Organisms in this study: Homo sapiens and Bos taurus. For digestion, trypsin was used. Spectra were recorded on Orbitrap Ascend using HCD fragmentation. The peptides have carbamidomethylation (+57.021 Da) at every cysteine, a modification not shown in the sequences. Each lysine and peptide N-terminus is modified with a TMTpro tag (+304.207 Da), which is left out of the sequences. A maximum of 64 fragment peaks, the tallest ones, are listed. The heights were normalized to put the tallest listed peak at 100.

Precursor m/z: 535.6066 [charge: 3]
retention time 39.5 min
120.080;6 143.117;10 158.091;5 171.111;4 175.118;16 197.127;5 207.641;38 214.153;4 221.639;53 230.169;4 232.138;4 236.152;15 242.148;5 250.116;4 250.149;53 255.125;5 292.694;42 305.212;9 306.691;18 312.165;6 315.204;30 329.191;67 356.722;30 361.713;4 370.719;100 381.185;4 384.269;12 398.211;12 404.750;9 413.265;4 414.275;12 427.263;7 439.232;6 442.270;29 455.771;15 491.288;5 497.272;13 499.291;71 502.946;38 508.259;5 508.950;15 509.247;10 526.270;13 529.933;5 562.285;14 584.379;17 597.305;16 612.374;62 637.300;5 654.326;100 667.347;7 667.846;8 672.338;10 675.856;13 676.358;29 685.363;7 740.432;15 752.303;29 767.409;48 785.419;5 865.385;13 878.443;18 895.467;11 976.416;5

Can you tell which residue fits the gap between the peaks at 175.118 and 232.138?
The step is 57.020; glycine (G) has residue mass 57.021 and matches it.

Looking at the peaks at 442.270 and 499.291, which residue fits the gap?
Observed difference: 57.021. Matching residue: glycine (G). Residue mass: 57.021.

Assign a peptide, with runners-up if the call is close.
  HGLQLGAQS[Phospho]PGR 99%

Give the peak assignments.
b4++ 370.719; y7-H3PO4 654.326; b2 499.291; y3 329.191; b3 612.374; b1++ 221.639; b2++ 250.149; y8-H3PO4 767.409; parent-H3PO4+++ 502.946; b1 442.270; y7 752.303; b3++ 306.691; a3 584.379; y1 175.118; y6-H3PO4 597.305; b4 740.432; b6++ 455.771; y8 865.385; y5-H3PO4 526.270; a1 414.275; y4-H3PO4 398.211; y9-H3PO4 895.467; int(GL-CO) 143.117; cleaved tag 305.212; b5++ 427.263; y3-NH3 312.165; y1-NH3 158.091; y9-NH3 976.416; parent-NH3+++ 529.933; b7++ 491.288; int(LQ) 242.148; int(LQ-CO) 214.153; int(GL) 171.111; b4-H2O++ 361.713; y2 232.138

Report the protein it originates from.
Zinc finger protein 687 (ZNF687, Q8N1G0, Homo sapiens), residues 1049 to 1060.

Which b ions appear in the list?
b1, b2, b3, b4, b5, b6 and b7.

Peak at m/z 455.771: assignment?
The ion at m/z 455.771 is b6++, corresponding to the first 6 residues (HGLQLG), charge 2+.